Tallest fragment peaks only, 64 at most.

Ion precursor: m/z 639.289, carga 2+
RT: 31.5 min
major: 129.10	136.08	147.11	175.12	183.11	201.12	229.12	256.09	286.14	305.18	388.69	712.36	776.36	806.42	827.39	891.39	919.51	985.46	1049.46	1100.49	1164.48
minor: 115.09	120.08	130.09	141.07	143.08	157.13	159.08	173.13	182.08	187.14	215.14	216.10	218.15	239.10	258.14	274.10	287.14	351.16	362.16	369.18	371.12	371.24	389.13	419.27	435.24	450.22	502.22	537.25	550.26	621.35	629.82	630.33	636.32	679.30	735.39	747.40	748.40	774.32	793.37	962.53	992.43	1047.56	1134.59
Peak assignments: 175.12 y1 +R; 435.24 y3 +M(ox)I; 550.26 y4 +D; 679.30 y5 +E; 776.36 y6 +P; 388.69 y6^2+; 891.39 y7 +D; 992.43 y8 +T; 1049.46 y9 +G; 1164.48 y10 +N(deam); 229.12 b2 +LN(deam); 286.14 b3 +G; 502.22 b5 +TD; 371.24 y3-CH4SO; 712.36 y6-CH4SO; 827.39 y7-CH4SO; 985.46 y9-CH4SO; 1100.49 y10-CH4SO; 369.18 b4-H2O; 201.12 a2; 258.14 a3; 256.09 internal N(deam)GT-H2O; 274.10 internal N(deam)GT; 389.13 internal N(deam)GTD
Interpretation: LN(deam)GTDPEDM(ox)IR
Est. probability: 99%
Alternative assignments: nothing close
PTMs: deamidation on N2 and oxidation on M9 | Molecular formula: C51H84N14O22S | Explained intensity: 59% | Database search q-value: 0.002

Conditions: Coral skeleton with tissue was lysed in 5% SDS by brushing and tip sonication, then reduced (DTT), alkylated (CAA) and trypsin-digested on micro S-traps; label-free bottom-up LC-MS/MS on an Orbitrap Fusion Lumos. Sample conditions: organism: Pseudodiploria clivosa; material: coral nubbin (tissue with skeleton). Digestion: trypsin. The peptides were measured on Orbitrap Fusion Lumos.